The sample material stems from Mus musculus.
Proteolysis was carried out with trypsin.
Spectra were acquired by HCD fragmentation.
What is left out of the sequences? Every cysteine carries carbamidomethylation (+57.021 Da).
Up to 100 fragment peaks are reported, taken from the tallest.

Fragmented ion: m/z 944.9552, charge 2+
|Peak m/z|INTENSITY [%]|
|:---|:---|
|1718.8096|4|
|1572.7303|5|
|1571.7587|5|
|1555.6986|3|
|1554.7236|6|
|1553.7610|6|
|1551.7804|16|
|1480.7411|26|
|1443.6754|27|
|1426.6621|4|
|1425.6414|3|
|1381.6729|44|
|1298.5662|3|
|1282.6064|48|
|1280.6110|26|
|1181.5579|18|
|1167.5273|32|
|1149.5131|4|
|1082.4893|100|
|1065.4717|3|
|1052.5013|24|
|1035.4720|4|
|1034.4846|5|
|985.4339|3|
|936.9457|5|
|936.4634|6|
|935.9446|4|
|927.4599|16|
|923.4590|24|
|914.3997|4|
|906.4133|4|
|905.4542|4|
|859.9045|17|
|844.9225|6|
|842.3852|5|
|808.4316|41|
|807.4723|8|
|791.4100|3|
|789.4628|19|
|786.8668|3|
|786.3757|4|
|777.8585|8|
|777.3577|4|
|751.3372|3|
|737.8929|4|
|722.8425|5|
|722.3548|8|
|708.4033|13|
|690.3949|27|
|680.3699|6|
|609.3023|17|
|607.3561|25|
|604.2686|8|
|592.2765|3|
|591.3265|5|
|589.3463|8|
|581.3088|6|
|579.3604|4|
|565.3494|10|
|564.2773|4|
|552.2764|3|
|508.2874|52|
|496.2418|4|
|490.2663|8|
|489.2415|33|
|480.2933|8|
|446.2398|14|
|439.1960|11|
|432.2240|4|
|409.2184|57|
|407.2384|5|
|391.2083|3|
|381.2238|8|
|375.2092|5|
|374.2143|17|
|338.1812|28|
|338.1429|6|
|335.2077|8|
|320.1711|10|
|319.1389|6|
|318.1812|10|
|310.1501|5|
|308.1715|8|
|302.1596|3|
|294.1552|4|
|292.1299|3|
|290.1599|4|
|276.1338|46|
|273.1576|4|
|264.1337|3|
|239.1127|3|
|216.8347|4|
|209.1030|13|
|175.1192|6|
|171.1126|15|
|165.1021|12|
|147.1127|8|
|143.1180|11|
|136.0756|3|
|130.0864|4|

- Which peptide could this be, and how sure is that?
  AVFQYIDEN(+0.98)QDRYVK
P(correct): 99%

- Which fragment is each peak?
  y6	808.43
y9	1167.53
y11	1443.68
y10	1280.61
y8	1052.50
y7	923.46
y13(2+)	859.90
b5	609.30
b2	171.11
b4	446.24
int. FQY	439.20
a2	143.12
y4	565.35
b3	318.18
y12-NH3(2+)	777.86
y1	147.11
a5	581.31
y5	680.37
y8-H2O	1034.48
y12(2+)	786.38
y12-H2O(2+)	777.36
y9-H2O	1149.51
prec-H2O(2+)	935.94
y1-NH3	130.09
y7-H2O	905.45
y13	1718.81
y8-NH3	1035.47
Y immonium	136.08
y6-NH3	791.41
b5-NH3	592.28